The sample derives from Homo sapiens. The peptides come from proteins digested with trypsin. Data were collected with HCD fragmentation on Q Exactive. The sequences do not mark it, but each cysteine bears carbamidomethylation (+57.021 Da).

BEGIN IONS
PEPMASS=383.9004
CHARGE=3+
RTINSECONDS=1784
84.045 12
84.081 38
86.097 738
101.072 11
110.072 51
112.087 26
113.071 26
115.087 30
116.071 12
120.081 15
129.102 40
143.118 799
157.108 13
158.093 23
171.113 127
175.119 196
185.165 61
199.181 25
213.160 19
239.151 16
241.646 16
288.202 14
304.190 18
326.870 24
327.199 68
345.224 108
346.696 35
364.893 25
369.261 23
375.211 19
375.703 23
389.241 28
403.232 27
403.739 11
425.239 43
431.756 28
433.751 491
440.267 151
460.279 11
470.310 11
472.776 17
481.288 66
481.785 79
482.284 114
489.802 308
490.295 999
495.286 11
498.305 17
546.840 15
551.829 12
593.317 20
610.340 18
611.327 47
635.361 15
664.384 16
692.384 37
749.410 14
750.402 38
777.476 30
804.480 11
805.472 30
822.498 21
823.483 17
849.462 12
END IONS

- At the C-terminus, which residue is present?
  The residue is arginine (R).

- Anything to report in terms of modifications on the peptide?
  No, none to report.

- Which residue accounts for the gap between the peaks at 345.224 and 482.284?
  The gap amounts to 137.060; the matching residue is histidine (H) at residue mass 137.059.

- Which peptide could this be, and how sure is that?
  - GLIVREHGIR, high

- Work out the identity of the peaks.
  490.295 = y8²⁺; 143.118 = a2; 86.097 = immonium L/I; 433.751 = y7²⁺; 175.119 = y1; 171.113 = b2; 482.284 = y4; 345.224 = y3; 481.785 = y8-NH3²⁺; 327.199 = y8³⁺; 481.288 = y8-H2O²⁺; 185.165 = int. IV-CO; 110.072 = immonium H; 611.327 = y5; 425.239 = y7-NH3²⁺; 750.402 = y6-NH3; 805.472 = b7; 777.476 = a7; 112.087 = immonium R-NH3; 364.893 = y9³⁺; 158.093 = y1-NH3; 375.703 = y6-NH3²⁺; 369.261 = int. IVR; 593.317 = y5-H2O; 213.160 = int. IV; 375.211 = y6-H2O²⁺; 498.305 = int. IVRE; 241.646 = y4²⁺; 546.840 = y9²⁺; 749.410 = y6-H2O; 288.202 = y2; 157.108 = y1-H2O; 849.462 = y7-NH3; 84.045 = immonium E-H2O